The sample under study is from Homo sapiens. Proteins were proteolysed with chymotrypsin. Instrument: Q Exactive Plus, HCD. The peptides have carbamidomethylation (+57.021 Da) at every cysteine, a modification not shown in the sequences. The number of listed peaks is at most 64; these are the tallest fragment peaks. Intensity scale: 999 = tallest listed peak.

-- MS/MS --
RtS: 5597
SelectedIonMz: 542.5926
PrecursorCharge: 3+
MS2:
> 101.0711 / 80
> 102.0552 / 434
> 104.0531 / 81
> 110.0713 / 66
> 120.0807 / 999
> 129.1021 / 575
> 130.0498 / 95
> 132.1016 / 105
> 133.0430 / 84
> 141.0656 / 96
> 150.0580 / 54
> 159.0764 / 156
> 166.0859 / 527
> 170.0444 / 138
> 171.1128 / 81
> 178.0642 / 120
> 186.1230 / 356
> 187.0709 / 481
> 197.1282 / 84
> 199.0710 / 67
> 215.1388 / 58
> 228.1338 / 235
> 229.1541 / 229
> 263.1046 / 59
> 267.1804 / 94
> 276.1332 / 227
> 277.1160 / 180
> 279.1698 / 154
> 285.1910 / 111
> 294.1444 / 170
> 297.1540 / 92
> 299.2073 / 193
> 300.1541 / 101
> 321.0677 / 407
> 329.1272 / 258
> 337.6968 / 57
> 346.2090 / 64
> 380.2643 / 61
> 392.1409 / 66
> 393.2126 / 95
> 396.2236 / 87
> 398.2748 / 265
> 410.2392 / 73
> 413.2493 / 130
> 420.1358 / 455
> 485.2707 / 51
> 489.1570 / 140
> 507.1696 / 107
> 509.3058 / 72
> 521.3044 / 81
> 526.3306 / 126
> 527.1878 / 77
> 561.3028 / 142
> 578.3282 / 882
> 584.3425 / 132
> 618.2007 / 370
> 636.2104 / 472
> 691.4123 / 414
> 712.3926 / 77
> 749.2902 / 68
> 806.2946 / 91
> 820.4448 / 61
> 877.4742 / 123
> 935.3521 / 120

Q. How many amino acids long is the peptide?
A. 14 amino acid residues.

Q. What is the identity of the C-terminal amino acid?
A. That is phenylalanine (F).

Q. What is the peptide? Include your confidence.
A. {"CCVSELGELGKVQF": "confident"}

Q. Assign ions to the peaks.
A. 166.0859 y1 | 294.1444 y2 | 393.2126 y3 | 521.3044 y4 | 578.3282 y5 | 691.4123 y6 | 346.2090 y6 2+ | 877.4742 y8 | 321.0677 b2 | 420.1358 b3 | 507.1696 b4 | 636.2104 b5 | 749.2902 b6 | 935.3521 b8 | 276.1332 y2-H2O | 277.1160 y2-NH3 | 561.3028 y5-NH3 | 337.6968 y6-NH3 2+ | 489.1570 b4-H2O | 618.2007 b5-H2O | 133.0430 a1 | 392.1409 a3 | 159.0764 GE-CO internal | 171.1128 LG internal | 186.1230 GK internal | 187.0709 GE internal | 228.1338 VQ internal | 285.1910 GKV internal | 299.2073 LGK internal | 300.1541 ELG internal | 398.2748 LGKV internal | 413.2493 GKVQ internal | 101.0711 immonium Q | 102.0552 immonium E | 120.0807 immonium F

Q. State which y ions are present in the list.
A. y1, y2, y3, y4, y5, y6 and y8.

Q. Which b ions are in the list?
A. b2, b3, b4, b5, b6 and b8.

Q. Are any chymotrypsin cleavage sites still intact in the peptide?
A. 2 missed, following L6 and L9.